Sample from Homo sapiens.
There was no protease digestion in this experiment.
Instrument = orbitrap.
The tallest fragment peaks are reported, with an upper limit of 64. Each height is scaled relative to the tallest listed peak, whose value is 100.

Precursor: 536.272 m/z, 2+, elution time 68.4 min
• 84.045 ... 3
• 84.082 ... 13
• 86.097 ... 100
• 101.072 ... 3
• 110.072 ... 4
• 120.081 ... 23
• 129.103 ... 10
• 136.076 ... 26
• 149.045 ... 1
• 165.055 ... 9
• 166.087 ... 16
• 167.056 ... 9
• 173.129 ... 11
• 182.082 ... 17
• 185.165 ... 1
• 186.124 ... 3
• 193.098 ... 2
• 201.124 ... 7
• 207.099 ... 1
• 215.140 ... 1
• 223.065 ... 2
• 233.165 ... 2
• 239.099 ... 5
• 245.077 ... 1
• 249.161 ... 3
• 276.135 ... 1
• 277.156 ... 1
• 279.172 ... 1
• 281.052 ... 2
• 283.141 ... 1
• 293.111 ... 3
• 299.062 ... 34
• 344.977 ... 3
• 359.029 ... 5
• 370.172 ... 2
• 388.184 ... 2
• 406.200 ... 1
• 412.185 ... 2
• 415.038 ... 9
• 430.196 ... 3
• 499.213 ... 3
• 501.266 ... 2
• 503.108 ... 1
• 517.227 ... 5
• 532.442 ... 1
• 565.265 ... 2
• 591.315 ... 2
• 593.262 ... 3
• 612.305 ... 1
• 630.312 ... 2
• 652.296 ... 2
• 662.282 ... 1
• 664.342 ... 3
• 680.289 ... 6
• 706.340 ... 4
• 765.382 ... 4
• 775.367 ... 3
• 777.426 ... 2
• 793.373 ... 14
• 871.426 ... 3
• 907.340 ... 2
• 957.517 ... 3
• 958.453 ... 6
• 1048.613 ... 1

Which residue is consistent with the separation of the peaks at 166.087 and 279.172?
The two peaks differ by 113.085; this matches leucine or isoleucine (L/I), residue mass 113.084.

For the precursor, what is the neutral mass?
The neutral mass is 1070.529 Da, from (m/z − 1.00728) × 2.

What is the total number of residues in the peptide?
Length: 9 residues.

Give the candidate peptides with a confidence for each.
- ISDGKEYLF (prob. 0.98)

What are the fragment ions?
84.045	imm. E-H2O
84.082	imm. K-NH3
86.097	imm. L/I
120.081	imm. F
136.076	imm. Y
166.087	y1
173.129	a2
186.124	GK internal
201.124	b2
249.161	YL-CO internal
277.156	YL internal
279.172	y2
293.111	EY internal
388.184	b7-H2O++
406.200	EYL internal
430.196	DGKE internal
501.266	b5
612.305	b6-H2O
630.312	b6
765.382	a7
775.367	b7-H2O
793.373	b7
871.426	y7
958.453	y8

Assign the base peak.
Peak m/z 86.097 -> imm. L/I: the immonium ion of leucine or isoleucine.